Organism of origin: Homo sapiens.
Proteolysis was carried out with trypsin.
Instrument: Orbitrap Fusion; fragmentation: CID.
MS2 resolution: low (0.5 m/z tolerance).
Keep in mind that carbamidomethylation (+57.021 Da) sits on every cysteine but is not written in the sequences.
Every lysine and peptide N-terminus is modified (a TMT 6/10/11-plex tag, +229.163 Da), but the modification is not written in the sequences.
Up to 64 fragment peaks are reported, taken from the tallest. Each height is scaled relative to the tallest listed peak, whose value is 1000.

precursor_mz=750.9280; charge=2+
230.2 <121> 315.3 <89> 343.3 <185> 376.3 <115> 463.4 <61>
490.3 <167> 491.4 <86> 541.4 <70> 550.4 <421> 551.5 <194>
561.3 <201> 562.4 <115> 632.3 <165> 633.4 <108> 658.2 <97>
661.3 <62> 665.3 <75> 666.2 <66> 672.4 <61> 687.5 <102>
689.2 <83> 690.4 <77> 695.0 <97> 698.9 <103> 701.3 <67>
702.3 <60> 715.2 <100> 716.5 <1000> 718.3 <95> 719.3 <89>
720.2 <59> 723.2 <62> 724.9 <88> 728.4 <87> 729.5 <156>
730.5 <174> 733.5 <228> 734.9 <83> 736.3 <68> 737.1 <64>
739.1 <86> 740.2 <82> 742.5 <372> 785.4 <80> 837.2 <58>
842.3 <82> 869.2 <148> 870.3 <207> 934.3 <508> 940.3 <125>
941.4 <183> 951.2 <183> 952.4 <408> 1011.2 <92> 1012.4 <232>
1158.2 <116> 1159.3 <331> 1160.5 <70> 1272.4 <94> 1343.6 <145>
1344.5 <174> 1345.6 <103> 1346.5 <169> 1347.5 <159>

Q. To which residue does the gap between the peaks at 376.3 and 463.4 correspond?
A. Subtraction gives 87.1, which matches the residue mass of serine (S) (87.0).

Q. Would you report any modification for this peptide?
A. No, nothing to report.

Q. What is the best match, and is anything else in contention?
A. IFAAGFDSSK [0.99]

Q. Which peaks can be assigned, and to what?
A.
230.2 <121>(none) 315.3 <89>(a1+) 343.3 <185>(b1+) 376.3 <115>(y1+) 463.4 <61>(y2+)
490.3 <167>(b2+) 491.4 <86>(none) 541.4 <70>(none) 550.4 <421>(y3+) 551.5 <194>(y3+ isotope)
561.3 <201>(b3+) 562.4 <115>(none) 632.3 <165>(b4+) 633.4 <108>(none) 658.2 <97>(none)
661.3 <62>(a5+) 665.3 <75>(y4+) 666.2 <66>(none) 672.4 <61>(b5-NH3+) 687.5 <102>(none)
689.2 <83>(b5+) 690.4 <77>(none) 695.0 <97>(none) 698.9 <103>(none) 701.3 <67>(none)
702.3 <60>(none) 715.2 <100>(none) 716.5 <1000>(none) 718.3 <95>(none) 719.3 <89>(none)
720.2 <59>(none) 723.2 <62>(none) 724.9 <88>(none) 728.4 <87>(none) 729.5 <156>(none)
730.5 <174>(none) 733.5 <228>(none) 734.9 <83>(none) 736.3 <68>(none) 737.1 <64>(none)
739.1 <86>(none) 740.2 <82>(none) 742.5 <372>(none) 785.4 <80>(none) 837.2 <58>(none)
842.3 <82>(none) 869.2 <148>(y6+) 870.3 <207>(none) 934.3 <508>(none) 940.3 <125>(y7+)
941.4 <183>(none) 951.2 <183>(none) 952.4 <408>(none) 1011.2 <92>(none) 1012.4 <232>(none)
1158.2 <116>(none) 1159.3 <331>(none) 1160.5 <70>(none) 1272.4 <94>(none) 1343.6 <145>(none)
1344.5 <174>(none) 1345.6 <103>(none) 1346.5 <169>(none) 1347.5 <159>(none)

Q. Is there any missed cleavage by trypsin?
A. Zero.